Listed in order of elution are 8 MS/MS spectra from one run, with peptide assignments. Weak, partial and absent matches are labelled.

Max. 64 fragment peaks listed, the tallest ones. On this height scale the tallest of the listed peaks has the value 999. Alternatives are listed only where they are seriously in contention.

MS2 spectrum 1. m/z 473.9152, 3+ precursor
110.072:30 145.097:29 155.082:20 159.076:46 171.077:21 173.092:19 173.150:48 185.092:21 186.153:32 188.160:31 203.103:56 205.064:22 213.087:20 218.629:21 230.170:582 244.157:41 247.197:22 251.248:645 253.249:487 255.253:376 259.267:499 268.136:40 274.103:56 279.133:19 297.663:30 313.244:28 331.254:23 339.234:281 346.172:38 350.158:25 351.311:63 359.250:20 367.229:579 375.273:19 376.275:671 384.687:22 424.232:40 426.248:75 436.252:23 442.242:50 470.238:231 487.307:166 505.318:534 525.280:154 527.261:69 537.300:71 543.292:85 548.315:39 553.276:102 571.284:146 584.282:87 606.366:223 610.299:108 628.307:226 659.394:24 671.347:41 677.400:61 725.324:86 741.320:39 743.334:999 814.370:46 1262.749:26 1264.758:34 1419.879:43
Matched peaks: 110.072 (imm H) | 145.097 (internal AT-CO) | 155.082 (internal AT-H2O) | 159.076 (internal TG) | 173.092 (internal AT) | 205.064 (internal CT) | 230.170 (cleaved tag) | 244.157 (y_2-H2O(2+)) | 274.103 (internal TGD) | 339.234 (a_1) | 359.250 (y_1-NH3) | 367.229 (b_1) | 376.275 (y_1) | 442.242 (a_2) | 470.238 (b_2) | 487.307 (y_2-H2O) | 505.318 (y_2) | 527.261 (y_8(2+)) | 543.292 (a_3) | 553.276 (b_3-H2O) | 571.284 (b_3) | 606.366 (y_3) | 610.299 (b_4-H2O) | 628.307 (b_4) | 659.394 (y_4-H2O) | 677.400 (y_4) | 725.324 (b_5-H2O) | 743.334 (b_5) | 814.370 (b_6)
Sequences that fit:
  [+229.1629]-HCTGDATEK[+229.1629] (90%)
Species: Pisum sativum

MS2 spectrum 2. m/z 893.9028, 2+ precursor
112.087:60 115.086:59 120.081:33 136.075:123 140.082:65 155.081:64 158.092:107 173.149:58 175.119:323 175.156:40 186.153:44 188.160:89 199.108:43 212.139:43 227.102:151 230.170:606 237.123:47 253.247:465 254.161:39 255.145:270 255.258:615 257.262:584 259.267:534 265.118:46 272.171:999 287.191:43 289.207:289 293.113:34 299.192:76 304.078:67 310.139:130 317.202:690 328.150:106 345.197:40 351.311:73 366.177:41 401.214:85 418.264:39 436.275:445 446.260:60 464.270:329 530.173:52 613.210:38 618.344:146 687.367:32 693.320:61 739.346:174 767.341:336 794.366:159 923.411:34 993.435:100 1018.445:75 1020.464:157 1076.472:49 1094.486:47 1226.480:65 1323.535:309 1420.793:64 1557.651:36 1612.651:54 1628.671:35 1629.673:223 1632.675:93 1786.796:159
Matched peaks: 112.087 (imm R-NH3) | 120.081 (imm F) | 136.075 (imm Y) | 155.081 (internal PG) | 158.092 (y_1-NH3) | 175.119 (y_1) | 199.108 (internal PE-CO) | 227.102 (internal PE) | 230.170 (cleaved tag) | 237.123 (internal TY-CO) | 254.161 (y_2-H2O) | 255.145 (y_2-NH3) | 265.118 (internal TY) | 272.171 (y_2) | 289.207 (a_1) | 293.113 (internal YE) | 304.078 (internal PGC[+45.9877]) | 310.139 (internal PET-H2O) | 317.202 (b_1) | 328.150 (internal PET) | 401.214 (y_3) | 436.275 (a_2) | 446.260 (b_2-H2O) | 464.270 (b_2) | 530.173 (internal PGC[+45.9877]PE) | 618.344 (b_4) | 693.320 (y_5) | 739.346 (a_5) | 767.341 (b_5) | 794.366 (y_6) | 923.411 (y_7) | 993.435 (b_7) | 1020.464 (y_8) | 1076.472 (b_8-H2O) | 1094.486 (b_8) | 1226.480 (y_10) | 1323.535 (y_11) | 1786.796 (precursor)
Sequences that fit:
  [+229.1629]-SFPGC[+45.9877]PETYEEPR (90%)

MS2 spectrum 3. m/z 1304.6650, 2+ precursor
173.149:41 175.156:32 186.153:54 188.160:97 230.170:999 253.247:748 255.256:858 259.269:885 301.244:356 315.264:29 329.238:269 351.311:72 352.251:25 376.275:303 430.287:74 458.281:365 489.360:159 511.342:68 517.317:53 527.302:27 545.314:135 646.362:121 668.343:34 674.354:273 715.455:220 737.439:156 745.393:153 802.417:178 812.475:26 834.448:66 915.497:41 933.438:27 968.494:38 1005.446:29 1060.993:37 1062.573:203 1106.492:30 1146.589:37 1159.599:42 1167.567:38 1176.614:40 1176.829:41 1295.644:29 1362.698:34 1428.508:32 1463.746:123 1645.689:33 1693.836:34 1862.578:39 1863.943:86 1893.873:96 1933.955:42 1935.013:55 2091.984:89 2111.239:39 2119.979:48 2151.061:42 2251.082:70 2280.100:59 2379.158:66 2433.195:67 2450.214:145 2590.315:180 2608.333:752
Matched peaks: 230.170 (cleaved tag) | 301.244 (a_1) | 329.238 (b_1) | 376.275 (y_1) | 430.287 (a_2) | 458.281 (b_2) | 489.360 (y_2) | 517.317 (a_3) | 527.302 (b_3-H2O) | 545.314 (b_3) | 646.362 (a_4) | 674.354 (b_4) | 737.439 (y_4) | 745.393 (b_5) | 802.417 (b_6) | 834.448 (y_5-NH3) | 915.497 (b_7) | 1062.573 (y_7) | 1159.599 (y_8-NH3) | 1176.614 (y_8) | 1362.698 (y_9) | 1463.746 (y_10) | 1693.836 (y_12) | 1863.943 (y_14) | 2091.984 (a_17) | 2119.979 (b_17) | 2151.061 (y_17) | 2280.100 (y_18) | 2608.333 (precursor)
Sequences that fit:
  [TMT6plex]-VESEAGLTETWNPNNPELK[TMT6plex] + a sodium ion in place of a proton (+21.982 Da) (site open) (90%)

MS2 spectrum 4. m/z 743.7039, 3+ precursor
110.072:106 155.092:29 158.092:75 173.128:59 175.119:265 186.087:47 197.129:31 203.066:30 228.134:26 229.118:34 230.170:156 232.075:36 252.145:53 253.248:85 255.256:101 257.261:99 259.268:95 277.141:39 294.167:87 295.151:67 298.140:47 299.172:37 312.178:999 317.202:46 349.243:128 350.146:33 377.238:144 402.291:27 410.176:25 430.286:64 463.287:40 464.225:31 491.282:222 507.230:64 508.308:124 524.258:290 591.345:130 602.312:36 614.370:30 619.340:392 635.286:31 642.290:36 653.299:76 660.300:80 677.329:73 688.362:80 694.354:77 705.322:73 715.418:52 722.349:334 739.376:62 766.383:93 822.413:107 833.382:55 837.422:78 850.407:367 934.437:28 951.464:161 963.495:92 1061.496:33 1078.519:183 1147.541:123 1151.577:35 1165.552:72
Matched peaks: 110.072 (imm H) | 158.092 (y_1-NH3) | 175.119 (y_1) | 186.087 (internal NA) | 203.066 (internal DS) | 228.134 (internal IN) | 229.118 (internal LD) | 230.170 (cleaved tag) | 232.075 (internal QC) | 294.167 (y_2-H2O) | 295.151 (y_2-NH3) | 299.172 (internal INA) | 312.178 (y_2) | 349.243 (a_1) | 350.146 (internal PDH) | 377.238 (b_1) | 410.176 (y_3-NH3) | 463.287 (a_2) | 491.282 (b_2) | 507.230 (y_4-NH3) | 524.258 (y_4) | 591.345 (a_3) | 602.312 (b_3-NH3) | 619.340 (b_3) | 635.286 (y_5-H2O) | 653.299 (y_5) | 694.354 (a_4) | 705.322 (b_4-NH3) | 722.349 (b_4) | 766.383 (y_6) | 822.413 (a_5) | 833.382 (b_5-NH3) | 837.422 (y_7) | 850.407 (b_5) | 934.437 (y_8-NH3) | 951.464 (y_8) | 963.495 (b_6) | 1061.496 (b_7-NH3) | 1078.519 (b_7) | 1147.541 (b_8-H2O) | 1151.577 (y_10) | 1165.552 (b_8)
Sequences that fit:
  [+229.1629]-FNQCQLDSINALEPDHR (90%)

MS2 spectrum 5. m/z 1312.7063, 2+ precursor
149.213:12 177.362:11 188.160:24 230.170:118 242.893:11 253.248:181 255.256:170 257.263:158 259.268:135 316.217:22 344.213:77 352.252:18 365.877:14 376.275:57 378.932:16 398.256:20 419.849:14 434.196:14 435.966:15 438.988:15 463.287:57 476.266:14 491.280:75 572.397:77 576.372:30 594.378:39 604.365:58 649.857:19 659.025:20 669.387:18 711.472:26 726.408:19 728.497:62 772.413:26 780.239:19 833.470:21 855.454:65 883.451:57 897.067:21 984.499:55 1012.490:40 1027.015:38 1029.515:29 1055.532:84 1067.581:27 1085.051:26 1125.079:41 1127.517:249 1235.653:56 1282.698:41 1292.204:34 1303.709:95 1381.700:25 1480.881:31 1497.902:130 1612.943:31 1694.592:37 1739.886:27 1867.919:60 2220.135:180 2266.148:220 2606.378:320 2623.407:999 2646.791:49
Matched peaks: 230.170 (cleaved tag) | 316.217 (a_1) | 344.213 (b_1) | 376.275 (y_1) | 463.287 (a_2) | 491.280 (b_2) | 572.397 (y_3) | 576.372 (a_3) | 604.365 (b_3) | 711.472 (y_4-NH3) | 728.497 (y_4) | 855.454 (a_6) | 883.451 (b_6) | 984.499 (a_7) | 1012.490 (b_7) | 1027.015 (b_16(2+)) | 1067.581 (y_17(2+)) | 1125.079 (b_18(2+)) | 1127.517 (b_8) | 1303.709 (precursor-H2O(2+)) | 1480.881 (y_11-NH3) | 1497.902 (y_11)
Sequences that fit:
  [TMT6plex]-NFLAGEEDNVISQVERPVK[TMT6plex] with a sodium ion in place of a proton (+21.982 Da); the site is not settled (90%)

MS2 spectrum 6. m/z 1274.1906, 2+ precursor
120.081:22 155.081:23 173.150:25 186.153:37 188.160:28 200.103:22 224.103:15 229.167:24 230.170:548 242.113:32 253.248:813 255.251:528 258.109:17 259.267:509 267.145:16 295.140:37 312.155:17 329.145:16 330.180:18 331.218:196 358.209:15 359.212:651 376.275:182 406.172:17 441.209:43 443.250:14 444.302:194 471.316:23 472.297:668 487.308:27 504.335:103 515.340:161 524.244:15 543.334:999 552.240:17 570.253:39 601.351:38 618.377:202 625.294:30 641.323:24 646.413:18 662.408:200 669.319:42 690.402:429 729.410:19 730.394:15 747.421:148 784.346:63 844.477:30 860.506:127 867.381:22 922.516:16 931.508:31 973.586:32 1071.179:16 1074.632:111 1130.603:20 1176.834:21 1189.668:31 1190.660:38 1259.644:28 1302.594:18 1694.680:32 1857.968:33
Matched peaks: 120.081 (imm F) | 155.081 (internal PG) | 200.103 (internal AQ) | 224.103 (internal PGS-H2O) | 230.170 (cleaved tag) | 242.113 (internal PGS) | 258.109 (internal QE) | 329.145 (internal AQE) | 331.218 (a_1) | 359.212 (b_1) | 376.275 (y_1) | 441.209 (internal PGSAQ) | 443.250 (internal DTIL) | 444.302 (a_2) | 472.297 (b_2) | 487.308 (y_2-NH3) | 504.335 (y_2) | 515.340 (a_3) | 543.334 (b_3) | 570.253 (internal PGSAQE) | 601.351 (y_3-NH3) | 618.377 (y_3) | 662.408 (a_4) | 690.402 (b_4) | 729.410 (y_4-H2O) | 730.394 (y_4-NH3) | 747.421 (y_4) | 844.477 (b_6) | 860.506 (y_5) | 931.508 (b_7) | 973.586 (y_6) | 1074.632 (y_7) | 1130.603 (b_9) | 1189.668 (y_8) | 1259.644 (b_10) | 1857.968 (y_15)
Sequences that fit:
  [TMT6plex]-ELAFPGSAQEVDTILENQK[TMT6plex] (75%)

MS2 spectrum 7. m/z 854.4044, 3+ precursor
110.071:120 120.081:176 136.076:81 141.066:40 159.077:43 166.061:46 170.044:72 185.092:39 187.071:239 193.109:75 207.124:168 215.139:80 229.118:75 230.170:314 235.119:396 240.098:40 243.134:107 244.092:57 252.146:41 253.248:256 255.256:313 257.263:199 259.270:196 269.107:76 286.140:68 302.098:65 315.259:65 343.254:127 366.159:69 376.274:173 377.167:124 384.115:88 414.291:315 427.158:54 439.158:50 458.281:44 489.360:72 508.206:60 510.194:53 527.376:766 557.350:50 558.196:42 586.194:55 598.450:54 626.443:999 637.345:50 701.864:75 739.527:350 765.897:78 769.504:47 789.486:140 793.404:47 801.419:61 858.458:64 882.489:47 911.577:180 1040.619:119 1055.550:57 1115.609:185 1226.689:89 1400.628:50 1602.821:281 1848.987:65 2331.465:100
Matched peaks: 110.071 (imm H) | 230.170 (cleaved tag) | 244.092 (internal GEG) | 286.140 (internal IDG) | 302.098 (internal DGE) | 315.259 (a_1) | 343.254 (b_1) | 366.159 (internal PHM) | 377.167 (y_4) | 384.115 (internal C[+45.9877]PH) | 414.291 (b_2) | 508.206 (y_5) | 527.376 (b_3) | 598.450 (a_4) | 626.443 (b_4) | 739.527 (b_5) | 911.577 (b_7) | 1040.619 (b_8) | 1226.689 (b_10)
Sequences that fit:
  [+229.1629]-IALVIDGEGELEMAC[+45.9877]PHMPSSS (90%)
Species: Pisum sativum

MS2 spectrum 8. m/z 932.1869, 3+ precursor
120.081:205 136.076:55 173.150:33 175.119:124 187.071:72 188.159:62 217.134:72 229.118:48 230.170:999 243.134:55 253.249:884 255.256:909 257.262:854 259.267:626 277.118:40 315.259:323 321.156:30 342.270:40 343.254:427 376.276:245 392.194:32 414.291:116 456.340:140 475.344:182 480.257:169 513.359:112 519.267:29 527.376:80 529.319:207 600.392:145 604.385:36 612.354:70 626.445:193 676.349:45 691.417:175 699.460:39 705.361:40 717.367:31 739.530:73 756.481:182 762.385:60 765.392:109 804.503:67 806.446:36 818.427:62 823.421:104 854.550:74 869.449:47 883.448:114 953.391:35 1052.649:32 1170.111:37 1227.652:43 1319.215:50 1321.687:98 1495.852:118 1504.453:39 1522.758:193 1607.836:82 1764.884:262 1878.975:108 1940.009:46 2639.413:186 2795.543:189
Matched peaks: 230.170 (cleaved tag) | 315.259 (a_1) | 343.254 (b_1) | 376.276 (y_1) | 456.340 (b_2) | 475.344 (y_2) | 513.359 (b_3) | 600.392 (b_4) | 604.385 (y_3) | 691.417 (y_4) | 699.460 (b_5) | 756.481 (b_6) | 804.503 (y_5) | 1170.111 (y_20(2+)) | 1321.687 (b_11) | 1522.758 (b_13) | 1764.884 (b_15) | 1940.009 (y_15)
Sequences that fit:
  [TMT6plex]-ILGSVGVEAEDSNIELLLSEVK[TMT6plex] with a sodium ion in place of a proton (+21.982 Da) (unlocalised) (90%)
Species: Pisum sativum

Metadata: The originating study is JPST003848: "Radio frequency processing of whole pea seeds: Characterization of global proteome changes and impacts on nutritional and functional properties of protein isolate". The biological source of the sample is Lathyrus oleraceus subsp. oleraceus. Experimental condition: material: seed protein isolate. The digestion used trypsin. MS used: Q Exactive.